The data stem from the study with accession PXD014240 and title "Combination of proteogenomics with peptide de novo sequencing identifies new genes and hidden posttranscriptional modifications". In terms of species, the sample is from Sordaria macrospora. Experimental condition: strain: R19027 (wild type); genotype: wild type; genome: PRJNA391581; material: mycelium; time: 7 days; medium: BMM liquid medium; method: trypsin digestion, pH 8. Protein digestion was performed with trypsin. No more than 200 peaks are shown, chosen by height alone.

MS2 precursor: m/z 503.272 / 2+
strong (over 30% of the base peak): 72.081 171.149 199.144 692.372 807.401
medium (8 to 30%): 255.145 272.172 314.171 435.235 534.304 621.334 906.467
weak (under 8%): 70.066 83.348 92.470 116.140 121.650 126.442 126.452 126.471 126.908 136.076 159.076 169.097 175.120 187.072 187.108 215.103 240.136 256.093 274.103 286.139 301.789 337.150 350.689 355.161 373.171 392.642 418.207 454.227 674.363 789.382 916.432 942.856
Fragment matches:
immonium P 70.066
immonium V 72.081
immonium Y 136.076
AS internal 159.076
SV-H2O internal 169.097
a2 171.149
y1 175.120
DA internal 187.072
SV internal 187.108
b2 199.144
VD internal 215.103
y2-NH3 255.145
DAS-H2O internal 256.093
y2 272.172
DAS internal 274.103
VDA internal 286.139
b3 314.171
VDAS internal 373.171
y3-NH3 418.207
y3 435.235
b5-H2O 454.227
y4 534.304
y5 621.334
y6-H2O 674.363
y6 692.372
y7-H2O 789.382
y7 807.401
y8 906.467
Proposed peptide: VVDASVYPR
Estimated confidence: high
PTMs: none; Source protein: Glucose-methanol-choline oxidoreductase N-terminal domain-containing protein (SMACR_05626, A0A8S8ZNN4); Protein positions: 618-626; Residues whose order the peaks leave open: none